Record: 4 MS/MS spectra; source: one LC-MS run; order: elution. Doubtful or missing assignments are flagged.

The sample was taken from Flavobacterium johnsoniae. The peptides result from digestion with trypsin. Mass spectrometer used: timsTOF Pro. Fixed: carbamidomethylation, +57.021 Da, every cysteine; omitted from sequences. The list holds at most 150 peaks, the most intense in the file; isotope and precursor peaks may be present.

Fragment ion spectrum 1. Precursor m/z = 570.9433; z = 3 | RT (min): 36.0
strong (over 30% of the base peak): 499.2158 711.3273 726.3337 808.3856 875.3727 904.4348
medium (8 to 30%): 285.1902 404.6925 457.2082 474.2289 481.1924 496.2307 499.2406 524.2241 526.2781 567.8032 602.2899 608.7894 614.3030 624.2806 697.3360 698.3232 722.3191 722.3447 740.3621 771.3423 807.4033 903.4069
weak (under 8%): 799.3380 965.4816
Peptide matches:
1) AKYFTEYPAGSGQ[Deamidated]YK [0.65]
2) another sequence or form [0.35]
Annotation: 496.2307 y(4), 711.3273 y(7), 808.3856 y(8), 404.6925 y(8)²⁺, 740.3621 b(6), 903.4069 b(7), 722.3447 b(6)-H2O

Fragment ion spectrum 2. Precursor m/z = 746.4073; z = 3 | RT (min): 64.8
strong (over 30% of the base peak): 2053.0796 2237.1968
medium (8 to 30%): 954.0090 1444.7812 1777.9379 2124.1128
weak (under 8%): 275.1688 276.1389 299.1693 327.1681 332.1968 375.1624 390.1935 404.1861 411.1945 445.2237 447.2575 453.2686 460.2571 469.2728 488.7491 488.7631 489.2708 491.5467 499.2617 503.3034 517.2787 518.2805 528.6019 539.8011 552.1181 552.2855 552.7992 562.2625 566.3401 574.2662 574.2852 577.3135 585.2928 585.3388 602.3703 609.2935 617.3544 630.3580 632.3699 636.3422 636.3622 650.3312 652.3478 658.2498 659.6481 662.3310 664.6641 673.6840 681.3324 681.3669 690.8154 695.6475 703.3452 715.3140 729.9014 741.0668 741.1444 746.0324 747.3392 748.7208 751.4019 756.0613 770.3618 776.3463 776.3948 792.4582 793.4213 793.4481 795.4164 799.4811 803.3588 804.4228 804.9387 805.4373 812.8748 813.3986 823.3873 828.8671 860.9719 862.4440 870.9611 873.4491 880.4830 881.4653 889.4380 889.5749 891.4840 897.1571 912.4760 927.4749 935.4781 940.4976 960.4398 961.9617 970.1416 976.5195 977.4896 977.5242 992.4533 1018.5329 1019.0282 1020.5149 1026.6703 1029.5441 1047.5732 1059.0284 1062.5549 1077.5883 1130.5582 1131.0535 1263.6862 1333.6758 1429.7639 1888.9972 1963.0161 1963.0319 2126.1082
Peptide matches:
1) IAFQGLYPNKKPQ[Deamidated]LTFDQK [0.70]
2) IAFQGLYPN[Deamidated]KKPQLTFDQK [0.25]
The fragments leave the site open.
Annotation (best match): 275.1688 y(2), 390.1935 y(3), 751.4019 y(6), 977.4896 y(8), 617.3544 y(10)²⁺, 1444.7812 y(12), 804.4228 y(13)²⁺, 860.9719 y(14)²⁺, 1777.9379 y(15), 2053.0796 y(17), 2124.1128 y(18), 1062.5549 y(18)²⁺, 332.1968 b(3), 460.2571 b(4), 517.2787 b(5), 630.3580 b(6), 793.4213 b(7), 1963.0319 b(17), 862.4440 y(7)-H2O, 795.4164 y(13)-H2O²⁺, 880.4830 y(15)-H2O²⁺, 1888.9972 y(16)-NH3, 1018.5329 y(17)-NH3²⁺, 499.2617 b(5)-H2O, 776.3948 b(7)-NH3, 873.4491 b(8)-NH3, 602.3703 a(6), 2237.1968 parent, 299.1693 int(QGL), 518.2805 b(5) iso1, 1019.0282 y(17)-NH3²⁺ iso1

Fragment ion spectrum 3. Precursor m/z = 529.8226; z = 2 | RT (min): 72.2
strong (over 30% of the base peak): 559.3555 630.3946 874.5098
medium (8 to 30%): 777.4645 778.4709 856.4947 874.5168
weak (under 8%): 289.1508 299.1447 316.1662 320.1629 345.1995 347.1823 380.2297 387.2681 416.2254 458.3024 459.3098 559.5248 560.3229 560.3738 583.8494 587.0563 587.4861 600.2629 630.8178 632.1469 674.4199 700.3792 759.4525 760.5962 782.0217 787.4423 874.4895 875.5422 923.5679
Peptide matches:
1) ALPFATAVLR [0.99]
Annotation: 387.2681 y(3), 458.3024 y(4), 559.3555 y(5), 630.3946 y(6), 777.4645 y(7), 874.5168 y(8), 759.4525 y(7)-H2O, 380.2297 y(7)-H2O²⁺, 856.4947 y(8)-H2O, 316.1662 int(PFA), 320.1629 int(FAT)

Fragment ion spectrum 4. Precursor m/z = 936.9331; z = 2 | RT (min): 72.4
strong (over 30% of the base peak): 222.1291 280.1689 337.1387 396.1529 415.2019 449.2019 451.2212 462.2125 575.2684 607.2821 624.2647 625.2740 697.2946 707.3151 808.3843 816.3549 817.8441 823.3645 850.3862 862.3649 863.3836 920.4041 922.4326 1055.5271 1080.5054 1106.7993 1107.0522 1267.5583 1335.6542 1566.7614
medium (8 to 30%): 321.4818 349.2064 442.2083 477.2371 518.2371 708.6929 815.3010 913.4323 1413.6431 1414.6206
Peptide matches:
1) AVASMFGESANLQ[Deamidated]DFER [0.50]
2) AVASMFGESAN[Deamidated]LQDFER [0.05]
3) another sequence or form [0.45]
The fragments leave the site open.
Annotation (best match): 451.2212 y(3), 808.3843 y(6), 922.4326 y(7), 1080.5054 y(9), 1413.6431 y(12), 707.3151 y(12)²⁺, 816.3549 y(14)²⁺, 607.2821 b(6), 442.2083 b(5)-H2O, 862.3649 b(9)-H2O